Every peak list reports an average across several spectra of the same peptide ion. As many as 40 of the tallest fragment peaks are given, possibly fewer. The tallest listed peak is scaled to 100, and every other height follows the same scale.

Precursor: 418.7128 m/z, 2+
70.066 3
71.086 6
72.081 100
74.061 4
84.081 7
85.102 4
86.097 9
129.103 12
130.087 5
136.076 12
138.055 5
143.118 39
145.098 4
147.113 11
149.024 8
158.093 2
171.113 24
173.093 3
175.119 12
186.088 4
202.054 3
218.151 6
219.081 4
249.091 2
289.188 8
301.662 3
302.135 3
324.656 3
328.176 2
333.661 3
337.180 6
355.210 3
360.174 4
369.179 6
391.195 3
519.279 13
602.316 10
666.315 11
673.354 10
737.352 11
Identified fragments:
y1 +K 147.113
y2 +A 218.151
y3 +A 289.188
y5 +TE 519.279
y6 +M[+15.9949] 666.315
y6²⁺ 333.661
y7 +A 737.352
y7²⁺ 369.179
b2 +VA 171.113
y1-H2O 129.103
y1-NH3 130.087
y6-CH4SO 602.316
y6-CH4SO²⁺ 301.662
y6-H2O²⁺ 324.656
y7-CH4SO 673.354
y7-CH4SO²⁺ 337.180
y7-H2O²⁺ 360.174
a2 143.118
int(AM[+15.9949]) 219.081
int(M[+15.9949]T) 249.091
int(TEA) 302.135
immonium V 72.081
immonium T 74.061
immonium K-NH3 84.081
Candidates:
1. VAM[+15.9949]TEAAK - firm
Elemental formula: C34H61N9O13S
Calculated mass: 835.4110 Da
Share of listed intensity explained: 78%
Taxon: Escherichia coli

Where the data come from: The sample analysed here came from Escherichia coli. Peptide fragmentation: HCD.